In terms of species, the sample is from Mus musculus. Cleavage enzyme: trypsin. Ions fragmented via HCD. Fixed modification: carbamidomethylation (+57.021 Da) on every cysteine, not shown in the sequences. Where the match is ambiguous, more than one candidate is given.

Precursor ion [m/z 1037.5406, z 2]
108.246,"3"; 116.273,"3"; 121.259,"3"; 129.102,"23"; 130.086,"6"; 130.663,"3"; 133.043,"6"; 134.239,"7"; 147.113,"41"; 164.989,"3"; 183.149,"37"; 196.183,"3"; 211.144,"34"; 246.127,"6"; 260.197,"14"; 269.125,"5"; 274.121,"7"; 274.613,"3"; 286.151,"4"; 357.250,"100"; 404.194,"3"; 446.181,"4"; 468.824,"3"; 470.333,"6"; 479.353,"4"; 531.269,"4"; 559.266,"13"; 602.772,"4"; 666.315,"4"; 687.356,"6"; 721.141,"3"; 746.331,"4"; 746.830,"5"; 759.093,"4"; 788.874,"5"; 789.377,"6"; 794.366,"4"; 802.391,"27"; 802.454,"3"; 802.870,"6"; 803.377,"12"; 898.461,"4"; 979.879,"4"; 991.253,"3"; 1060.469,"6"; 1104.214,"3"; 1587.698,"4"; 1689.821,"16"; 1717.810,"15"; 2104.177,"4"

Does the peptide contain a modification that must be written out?
Nope.

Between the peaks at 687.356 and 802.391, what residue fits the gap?
The gap is 115.035, which matches aspartate (D), residue mass 115.027.

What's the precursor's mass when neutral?
Neutral mass = 2 × (m/z − 1.00728) = 2073.067 Da.

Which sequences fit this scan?
1) ERCIKDEETGLCLLPLK | 99%

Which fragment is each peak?
129.102 → y1-H2O
130.086 → y1-NH3
133.043 → imm C(cam)
147.113 → y1
183.149 → int(LP-CO)
211.144 → int(LP)
246.127 → int(CI-CO)
260.197 → y2
269.125 → b2-NH3
274.121 → int(CI)
286.151 → b2
357.250 → y3
446.181 → b3
470.333 → y4
531.269 → a4
559.266 → b4
666.315 → b11++
687.356 → b5
746.331 → b12++
746.830 → b12++ M+1
794.366 → b13-NH3++
802.391 → b6
802.870 → b13++
1060.469 → b8
1587.698 → b13-NH3
1689.821 → a14
1717.810 → b14

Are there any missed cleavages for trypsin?
n = 2; after R2 and K5.

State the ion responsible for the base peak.
For m/z 357.250, the assignment is y3: the last 3 residues (PLK), charge 1+.